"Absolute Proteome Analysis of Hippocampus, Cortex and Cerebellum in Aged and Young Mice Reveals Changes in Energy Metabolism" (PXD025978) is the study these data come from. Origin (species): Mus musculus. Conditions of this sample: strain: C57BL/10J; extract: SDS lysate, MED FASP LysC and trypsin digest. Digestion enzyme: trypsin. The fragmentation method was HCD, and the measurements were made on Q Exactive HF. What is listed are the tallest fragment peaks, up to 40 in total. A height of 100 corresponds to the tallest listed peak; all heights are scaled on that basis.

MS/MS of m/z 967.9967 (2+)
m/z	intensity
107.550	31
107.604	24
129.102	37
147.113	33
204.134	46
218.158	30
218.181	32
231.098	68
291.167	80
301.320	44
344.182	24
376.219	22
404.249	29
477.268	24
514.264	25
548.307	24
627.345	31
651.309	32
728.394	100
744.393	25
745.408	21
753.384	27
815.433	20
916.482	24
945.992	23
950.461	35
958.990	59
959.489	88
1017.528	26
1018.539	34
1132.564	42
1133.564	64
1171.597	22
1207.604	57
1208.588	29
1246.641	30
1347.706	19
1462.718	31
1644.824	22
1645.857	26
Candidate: RDLELTPTSGTLCGSLSGK 99%
Precursor mass error: +0.5 ppm
Intensity explained: 50%
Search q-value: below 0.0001
Protein match: MAGUK p55 subfamily member 2 (Mpp2, Q9WV34)
Protein positions: 298-316
Precursor neutral mass: 1933.979 Da
Matched peaks: 129.102 = y1-H2O, 147.113 = y1, 204.134 = y2, 291.167 = y3, 344.182 = int. ELT, 404.249 = y4, 514.264 = b4, 548.307 = y6, 627.345 = b5, 651.309 = y7, 728.394 = b6, 958.990 = parent-H2O++, 959.489 = parent-NH3++, 1171.597 = b11, 1207.604 = y13, 1644.824 = b16, 1645.857 = y17-H2O